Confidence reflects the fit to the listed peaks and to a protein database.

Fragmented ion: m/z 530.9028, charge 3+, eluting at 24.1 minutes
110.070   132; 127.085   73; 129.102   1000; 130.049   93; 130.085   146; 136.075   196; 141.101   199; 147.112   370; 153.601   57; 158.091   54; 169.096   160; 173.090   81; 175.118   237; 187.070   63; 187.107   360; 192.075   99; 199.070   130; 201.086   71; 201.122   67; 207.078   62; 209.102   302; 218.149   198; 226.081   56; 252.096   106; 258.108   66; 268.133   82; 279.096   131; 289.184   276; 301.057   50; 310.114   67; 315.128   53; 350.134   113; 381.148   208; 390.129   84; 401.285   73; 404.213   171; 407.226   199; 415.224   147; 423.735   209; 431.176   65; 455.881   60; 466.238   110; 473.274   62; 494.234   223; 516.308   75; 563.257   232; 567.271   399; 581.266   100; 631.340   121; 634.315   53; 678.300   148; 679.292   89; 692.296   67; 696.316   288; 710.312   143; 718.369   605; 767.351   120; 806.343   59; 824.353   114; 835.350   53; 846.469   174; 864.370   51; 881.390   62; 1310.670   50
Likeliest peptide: AHGDLSENAEYDAAK (very strong)
Chemical formula: C66H99N19O27 | Monoisotopic mass: 1589.6958 Da | Explained intensity: 61% | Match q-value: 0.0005 | From protein: Transcription elongation factor GreA (greA, A0A0K2GFI0) | Residues whose order the peaks leave open: A1-H2, G3-D4
Peak identities:
| m/z | ion |
|---|---|
| 110.07 | Imm-H |
| 129.10 | y1-H2O |
| 130.09 | y1-NH3 |
| 136.08 | Imm-Y |
| 147.11 | y1 |
| 173.09 | int. AE-CO |
| 187.07 | int. DA |
| 201.09 | int. AE |
| 201.12 | y2-NH3 |
| 209.10 | b2 |
| 218.15 | y2 |
| 258.11 | int. DAA |
| 279.10 | int. YD |
| 289.18 | y3 |
| 310.11 | int. HGD |
| 315.13 | int. ENA |
| 350.13 | int. YDA |
| 381.15 | b4 |
| 404.21 | y4 |
| 466.24 | a5 |
| 494.23 | b5 |
| 563.26 | b6-H2O |
| 567.27 | y5 |
| 581.27 | b6 |
| 678.30 | y6-H2O |
| 679.29 | y6-NH3 |
| 692.30 | b7-H2O |
| 696.32 | y6 |
| 710.31 | b7 |
| 767.35 | y7 |
| 806.34 | b8-H2O |
| 824.35 | b8 |
| 864.37 | y8-NH3 |
| 881.39 | y8 |

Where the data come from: Species sampled: Nitrospira moscoviensis. Sample conditions: run type: fraction series; strain: M-1; genome: NZ_CP011801.1; material: cells; medium: NOB mineral salts medium with nitrite; setting: membrane bioreactor, steady state; extract: soluble protein fraction, high pH reversed-phase fractionated; fraction: high pH fraction 1. The enzyme used for digestion was trypsin. Run on Q Exactive.